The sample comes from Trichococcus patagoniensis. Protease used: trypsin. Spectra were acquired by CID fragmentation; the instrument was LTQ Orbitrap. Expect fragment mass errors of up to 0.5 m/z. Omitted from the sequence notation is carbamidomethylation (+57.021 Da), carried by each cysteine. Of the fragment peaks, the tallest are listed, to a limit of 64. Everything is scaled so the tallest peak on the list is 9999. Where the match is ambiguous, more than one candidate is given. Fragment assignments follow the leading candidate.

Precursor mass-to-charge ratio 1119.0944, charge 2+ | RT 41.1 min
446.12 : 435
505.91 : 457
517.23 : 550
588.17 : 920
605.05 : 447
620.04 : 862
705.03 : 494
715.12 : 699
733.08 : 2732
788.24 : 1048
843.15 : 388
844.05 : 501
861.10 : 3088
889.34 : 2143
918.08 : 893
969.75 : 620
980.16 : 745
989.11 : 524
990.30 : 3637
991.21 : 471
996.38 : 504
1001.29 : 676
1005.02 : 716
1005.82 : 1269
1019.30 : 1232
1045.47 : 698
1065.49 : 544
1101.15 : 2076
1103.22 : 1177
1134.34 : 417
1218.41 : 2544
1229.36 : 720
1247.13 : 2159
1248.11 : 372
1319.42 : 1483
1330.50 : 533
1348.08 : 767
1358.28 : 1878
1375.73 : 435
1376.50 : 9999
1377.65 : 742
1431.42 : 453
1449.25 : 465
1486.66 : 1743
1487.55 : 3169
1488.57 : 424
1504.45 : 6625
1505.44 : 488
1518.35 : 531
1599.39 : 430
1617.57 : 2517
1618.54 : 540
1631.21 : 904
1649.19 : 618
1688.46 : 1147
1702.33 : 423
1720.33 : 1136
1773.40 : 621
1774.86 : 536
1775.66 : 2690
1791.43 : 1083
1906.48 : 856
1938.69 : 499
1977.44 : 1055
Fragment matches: 446.12 y4; 517.23 y5 +A; 588.17 y6 +A; 788.24 y8 +SL; 889.34 y9 +T; 990.30 y10 +T; 1103.22 y11 +I; 1218.41 y12 +D; 1319.42 y13 +T; 1376.50 y14 +G; 1504.45 y15 +Q; 1617.57 y16 +I; 1688.46 y17 +A; 1775.66 y18 +S; 1938.69 y19 +Y; 969.75 y19²⁺; 1005.82 y20²⁺ +A; 620.04 b6; 733.08 b7 +I; 861.10 b8 +Q; 918.08 b9 +G; 1019.30 b10 +T; 1134.34 b11 +D; 1247.13 b12 +I; 1449.25 b14 +TT; 1791.43 b18; 1906.48 b19 +D; 1487.55 y15-NH3; 996.38 y20-H2O²⁺; 715.12 b7-H2O; 843.15 b8-H2O; 844.05 b8-NH3; 1001.29 b10-H2O; 1229.36 b12-H2O; 1330.50 b13-H2O; 1431.42 b14-H2O; 1518.35 b15-H2O; 705.03 a7; 1248.11 b12 13C; 1377.65 y14 13C; 1488.57 y15-NH3 13C; 1505.44 y15 13C; 1618.54 y16 13C
Best candidate: VQAYSAIQGTDITTSLAADALK
ID confidence: 99%
Close rivals: none
Calculated mass: 2236.1587 Da; Error: +6.9 ppm; Matched intensity: 79%; Bonds covered: 17 of 21; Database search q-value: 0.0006; From protein: Chromosomal replication initiator protein DnaA (dnaA, A0A2T5IIL0); Measured neutral mass: 2236.174 Da; Residues the ladder does not order: V1-Q2, S15-L16, A20-K22